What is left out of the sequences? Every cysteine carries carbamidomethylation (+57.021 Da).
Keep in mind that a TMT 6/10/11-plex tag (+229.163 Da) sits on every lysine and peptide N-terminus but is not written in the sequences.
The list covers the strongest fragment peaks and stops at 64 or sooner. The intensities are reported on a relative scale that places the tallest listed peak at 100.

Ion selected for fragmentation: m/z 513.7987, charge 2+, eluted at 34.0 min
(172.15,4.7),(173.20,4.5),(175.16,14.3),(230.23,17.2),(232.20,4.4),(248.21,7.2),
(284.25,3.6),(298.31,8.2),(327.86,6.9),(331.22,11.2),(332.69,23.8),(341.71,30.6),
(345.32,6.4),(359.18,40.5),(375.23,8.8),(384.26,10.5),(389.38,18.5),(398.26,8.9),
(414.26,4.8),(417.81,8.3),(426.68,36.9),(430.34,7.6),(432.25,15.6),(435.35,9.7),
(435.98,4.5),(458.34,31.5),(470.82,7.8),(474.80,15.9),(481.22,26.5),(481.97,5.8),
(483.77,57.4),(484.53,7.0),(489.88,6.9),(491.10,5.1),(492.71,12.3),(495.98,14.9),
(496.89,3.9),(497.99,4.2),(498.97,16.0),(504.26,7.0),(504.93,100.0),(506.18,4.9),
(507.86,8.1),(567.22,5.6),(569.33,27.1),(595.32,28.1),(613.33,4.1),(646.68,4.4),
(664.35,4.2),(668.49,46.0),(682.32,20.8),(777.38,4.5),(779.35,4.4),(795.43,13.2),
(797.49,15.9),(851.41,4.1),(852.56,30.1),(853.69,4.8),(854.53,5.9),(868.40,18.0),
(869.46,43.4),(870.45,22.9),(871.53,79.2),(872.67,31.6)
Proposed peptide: EVHSLGR
Reliability: 99%
Modifications: only the fixed ones
Formula: C41[13C]4H76N13[15N]O13
Precursor mass error: +0.7 ppm
Bonds covered: 6 of 6
Precursor neutral mass: 1025.583 Da
Specificity: one end was not made by the enzyme
Residues whose order the peaks leave open: none
Fragment matches:
(172.15,4.7) n/a,(173.20,4.5) n/a,(175.16,14.3) y(1),(230.23,17.2) n/a,(232.20,4.4) y(2),(248.21,7.2) n/a,
(284.25,3.6) n/a,(298.31,8.2) n/a,(327.86,6.9) n/a,(331.22,11.2) a(1),(332.69,23.8) n/a,(341.71,30.6) b(4)(2+),
(345.32,6.4) y(3),(359.18,40.5) b(1),(375.23,8.8) n/a,(384.26,10.5) n/a,(389.38,18.5) n/a,(398.26,8.9) b(5)(2+),
(414.26,4.8) y(4)-H2O,(417.81,8.3) n/a,(426.68,36.9) b(6)(2+),(430.34,7.6) a(2),(432.25,15.6) y(4),(435.35,9.7) n/a,
(435.98,4.5) n/a,(458.34,31.5) b(2),(470.82,7.8) n/a,(474.80,15.9) n/a,(481.22,26.5) n/a,(481.97,5.8) n/a,
(483.77,57.4) n/a,(484.53,7.0) n/a,(489.88,6.9) n/a,(491.10,5.1) n/a,(492.71,12.3) n/a,(495.98,14.9) n/a,
(496.89,3.9) n/a,(497.99,4.2) n/a,(498.97,16.0) n/a,(504.26,7.0) n/a,(504.93,100.0) precursor-H2O(2+),(506.18,4.9) n/a,
(507.86,8.1) n/a,(567.22,5.6) n/a,(569.33,27.1) y(5),(595.32,28.1) b(3),(613.33,4.1) n/a,(646.68,4.4) n/a,
(664.35,4.2) b(4)-H2O,(668.49,46.0) y(6),(682.32,20.8) b(4),(777.38,4.5) b(5)-H2O,(779.35,4.4) n/a,(795.43,13.2) b(5),
(797.49,15.9) n/a,(851.41,4.1) n/a,(852.56,30.1) b(6),(853.69,4.8) b(6) isotope,(854.53,5.9) n/a,(868.40,18.0) n/a,
(869.46,43.4) n/a,(870.45,22.9) n/a,(871.53,79.2) n/a,(872.67,31.6) n/a

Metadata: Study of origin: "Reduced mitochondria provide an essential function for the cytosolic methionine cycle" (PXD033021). Sample source (organism): Paratrimastix pyriformis. Sample details: material: cells; tmt channels: differential centrifugation subcellular fractions (LOPIT). Digestion of the proteins employed trypsin. Spectra from Orbitrap Fusion, fragmentation method CID. Fragments were measured at unit resolution, so match them within 0.5 m/z.